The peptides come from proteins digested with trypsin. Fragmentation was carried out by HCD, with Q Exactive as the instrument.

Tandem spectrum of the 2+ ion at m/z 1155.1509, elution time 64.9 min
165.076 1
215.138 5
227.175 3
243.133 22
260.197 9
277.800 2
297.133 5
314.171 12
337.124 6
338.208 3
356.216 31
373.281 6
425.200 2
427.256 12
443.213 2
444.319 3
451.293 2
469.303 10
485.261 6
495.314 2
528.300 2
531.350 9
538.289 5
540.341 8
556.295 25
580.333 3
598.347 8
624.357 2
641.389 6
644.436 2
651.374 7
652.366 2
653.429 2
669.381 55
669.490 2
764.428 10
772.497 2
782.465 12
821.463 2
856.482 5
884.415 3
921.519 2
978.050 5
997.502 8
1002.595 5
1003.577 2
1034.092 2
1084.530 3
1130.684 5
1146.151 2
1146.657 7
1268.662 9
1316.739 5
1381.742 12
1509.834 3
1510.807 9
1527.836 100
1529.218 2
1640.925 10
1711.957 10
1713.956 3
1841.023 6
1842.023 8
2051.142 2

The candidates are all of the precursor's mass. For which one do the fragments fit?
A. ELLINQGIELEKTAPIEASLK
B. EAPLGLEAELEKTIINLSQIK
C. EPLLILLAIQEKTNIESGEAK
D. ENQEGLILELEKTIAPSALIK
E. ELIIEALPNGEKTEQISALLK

Result: E, ELIIEALPNGEKTEQISALLK.

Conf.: confident, 99%
Identified fragments: 1527.84 y14; 669.38 b6; 356.22 b3; 243.13 b2; 427.26 internal IIEA; 314.17 internal IEA; 782.47 b7; 469.30 b4; 764.43 y14^2; 1711.96 y16; 1640.93 y15; 260.20 y2; 531.35 y5; 1510.81 y14-NH3; 598.35 b5; 1842.02 y17 13C; 651.37 b6-H2O; 641.39 a6; 373.28 y3; 1841.02 y17; 1130.68 y10; 215.14 a2; 1316.74 y12; 856.48 y16^2; 1002.60 y9; 338.21 b3-H2O; 580.33 b5-H2O; 444.32 y4; 1509.83 y14-H2O; 227.18 internal LI; 1034.09 y19^2; 451.29 b4-H2O; 772.50 y7; 1146.15 p-H2O^2; 644.44 y6